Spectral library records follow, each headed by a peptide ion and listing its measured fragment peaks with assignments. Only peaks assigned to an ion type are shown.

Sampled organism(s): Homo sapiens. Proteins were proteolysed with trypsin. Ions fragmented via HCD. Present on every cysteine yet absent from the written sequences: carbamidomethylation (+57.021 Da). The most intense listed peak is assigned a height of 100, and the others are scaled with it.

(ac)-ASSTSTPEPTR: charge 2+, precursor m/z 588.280
[
102.055	3 E immonium
161.091	3 ST-CO internal
171.074	4 ST-H2O internal
173.091	28 a2
183.075	19 b2-H2O
189.086	3 ST internal
201.086	23 b2
270.107	21 b3-H2O
288.117	4 b3
300.162	4 y5^2
371.154	14 b4-H2O
373.217	16 y3
458.185	8 b5-H2O
502.265	4 y4
559.234	6 b6-H2O
582.284	4 y5-NH3
599.312	100 y5
700.358	32 y6
787.388	58 y7
888.441	28 y8
957.449	4 y9-H2O
975.469	51 y9
1062.501	12 y10
]
Match confidence: 0.99